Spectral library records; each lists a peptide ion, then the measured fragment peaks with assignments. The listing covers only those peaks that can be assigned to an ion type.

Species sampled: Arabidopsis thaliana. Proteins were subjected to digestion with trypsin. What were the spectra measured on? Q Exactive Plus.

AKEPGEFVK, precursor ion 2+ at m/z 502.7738
70.07	6	imm P
72.08	8	imm V
84.04	2	imm E-H2O
84.08	14	imm K-NH3
102.06	2	imm E
120.08	4	imm F
129.10	100	y(1)-H2O
130.09	6	y(1)-NH3
147.11	13	y(1)
155.08	2	internal-PG
183.11	4	b(2)-NH3
187.07	3	internal-GE
200.14	29	b(2)
240.13	5	internal-KE-H2O
246.18	3	y(2)
258.14	2	internal-KE
284.12	6	internal-EPG
311.17	9	b(3)-H2O
329.18	21	b(3)
334.14	3	internal-GEF
338.69	2	y(6)++
393.25	5	y(3)
431.19	9	internal-PGEF
458.74	1	y(8)-NH3++
467.26	4	y(8)++
530.26	7	internal-PGEFV
579.31	4	y(5)
658.35	2	y(6)-H2O
676.37	55	y(6)
759.37	2	b(7)
787.40	17	y(7)-H2O
788.39	5	y(7)-NH3
805.41	17	y(7)
Match confidence: 0.99